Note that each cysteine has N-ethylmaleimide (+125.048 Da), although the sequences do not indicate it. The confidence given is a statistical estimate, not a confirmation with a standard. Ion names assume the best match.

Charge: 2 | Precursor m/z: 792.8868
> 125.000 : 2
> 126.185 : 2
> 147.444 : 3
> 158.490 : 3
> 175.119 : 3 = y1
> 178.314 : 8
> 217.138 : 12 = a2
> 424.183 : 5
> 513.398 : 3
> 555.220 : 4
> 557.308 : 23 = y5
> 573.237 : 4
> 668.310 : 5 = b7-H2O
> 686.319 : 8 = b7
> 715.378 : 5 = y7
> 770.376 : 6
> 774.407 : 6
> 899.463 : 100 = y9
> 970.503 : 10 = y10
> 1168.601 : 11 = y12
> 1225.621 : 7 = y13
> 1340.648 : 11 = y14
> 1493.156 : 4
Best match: MIDGPTAPSSAPPTSR
Estimated confidence: very high, 99%
Mods: none
Elemental formula: C66H109N19O24S
Intensity explained: 80%
Cleavages seen: 8 of 15
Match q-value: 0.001
Protein: BY PROTMAP: gi|342320655|gb|EGU12594.1| putative ER organization and biogenesis-related protein [Rhodotorula glutinis ATCC 204091] (FGENESH: predicted gene_1.169, A0A0K3C648)
Observed mass: 1583.759 Da
Order not fixed by the main ion series: M1-I2, P5-T6, P8-S9, S10-A11, P12-S15

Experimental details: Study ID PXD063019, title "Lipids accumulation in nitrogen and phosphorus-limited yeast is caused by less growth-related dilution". Organisms in this study: Yarrowia lipolytica and Rhodotorula toruloides. Recorded for this sample: strain: IFO0880; material: cells; method: label-free data-dependent acquisition, Orbitrap Fusion Lumos. Proteolysis: trypsin. MS/MS fragmentation: HCD.